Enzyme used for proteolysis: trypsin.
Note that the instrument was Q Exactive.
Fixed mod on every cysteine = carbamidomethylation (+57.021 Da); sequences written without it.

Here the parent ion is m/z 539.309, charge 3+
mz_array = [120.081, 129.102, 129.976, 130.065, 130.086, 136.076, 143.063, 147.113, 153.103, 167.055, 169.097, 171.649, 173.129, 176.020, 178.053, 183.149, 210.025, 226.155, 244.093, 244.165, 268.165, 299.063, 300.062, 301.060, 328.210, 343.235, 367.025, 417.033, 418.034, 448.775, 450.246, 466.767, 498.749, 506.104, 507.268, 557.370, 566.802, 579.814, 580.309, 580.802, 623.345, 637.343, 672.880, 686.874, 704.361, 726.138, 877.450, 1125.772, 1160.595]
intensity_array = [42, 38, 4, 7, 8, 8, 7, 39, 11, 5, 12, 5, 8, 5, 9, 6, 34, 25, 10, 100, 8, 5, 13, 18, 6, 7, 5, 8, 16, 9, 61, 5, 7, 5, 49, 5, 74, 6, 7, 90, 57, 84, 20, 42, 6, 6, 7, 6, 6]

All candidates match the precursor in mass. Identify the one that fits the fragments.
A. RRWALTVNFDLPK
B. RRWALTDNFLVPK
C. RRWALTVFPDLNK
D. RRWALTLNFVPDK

B
Matched b and y fragment ions: 3 for A, 9 for B, 1 for C and 1 for D.

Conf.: 0.99
Assigned peaks:
147.113,y1
244.165,y2
343.235,y3
450.246,b7 2+
507.268,b8 2+
1160.595,b9
580.802,b9 2+
637.343,b10 2+
686.874,b11 2+
129.102,y1-H2O
130.086,y1-NH3
226.155,y2-H2O
498.749,b8-NH3 2+
120.081,immonium F